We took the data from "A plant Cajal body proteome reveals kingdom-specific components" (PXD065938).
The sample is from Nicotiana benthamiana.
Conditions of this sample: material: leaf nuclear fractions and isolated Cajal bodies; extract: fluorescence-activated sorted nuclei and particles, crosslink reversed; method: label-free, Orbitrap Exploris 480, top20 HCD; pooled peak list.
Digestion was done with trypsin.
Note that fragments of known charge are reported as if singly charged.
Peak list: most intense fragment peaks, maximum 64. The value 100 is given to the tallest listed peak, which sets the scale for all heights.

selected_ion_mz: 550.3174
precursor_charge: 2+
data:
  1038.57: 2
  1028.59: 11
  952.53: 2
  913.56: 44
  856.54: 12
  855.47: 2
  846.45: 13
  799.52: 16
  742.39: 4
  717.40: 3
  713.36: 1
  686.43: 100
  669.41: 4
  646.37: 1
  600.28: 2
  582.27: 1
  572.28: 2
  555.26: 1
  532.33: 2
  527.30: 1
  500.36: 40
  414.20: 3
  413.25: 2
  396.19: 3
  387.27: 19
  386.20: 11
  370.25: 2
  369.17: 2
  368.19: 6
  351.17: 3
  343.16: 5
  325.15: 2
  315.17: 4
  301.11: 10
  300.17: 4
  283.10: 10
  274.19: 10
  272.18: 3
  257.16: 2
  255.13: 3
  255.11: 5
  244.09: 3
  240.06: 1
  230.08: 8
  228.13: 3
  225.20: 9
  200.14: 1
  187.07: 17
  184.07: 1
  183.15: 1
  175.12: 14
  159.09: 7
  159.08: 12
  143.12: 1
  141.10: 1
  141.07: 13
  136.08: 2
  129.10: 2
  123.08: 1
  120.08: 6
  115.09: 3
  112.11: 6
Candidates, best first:
  ADGGLWLLVR (secure, 99%)
Mods: none | Chemical formula: C51H82N14O13 | Precursor error: +1.5 ppm | Intensity explained: 79% | Precursor neutral mass: 1098.620 Da
Explained peaks:
159.08 → a2
159.09 → W immonium
175.12 → y1
187.07 → b2
228.13 → int. GGL
230.08 → int. DGG
244.09 → b3
257.16 → y2-NH3
272.18 → int. LW-CO
274.19 → y2
283.10 → b4-H2O
300.17 → int. LW
301.11 → b4
343.16 → int. DGGL
370.25 → y3-NH3
386.20 → a5
387.27 → y3
396.19 → b5-H2O
413.25 → int. LWL
414.20 → b5
500.36 → y4
572.28 → a6
582.27 → b6-H2O
600.28 → b6
669.41 → y5-NH3
686.43 → y5
713.36 → b7
799.52 → y6
856.54 → y7
913.56 → y8
1028.59 → y9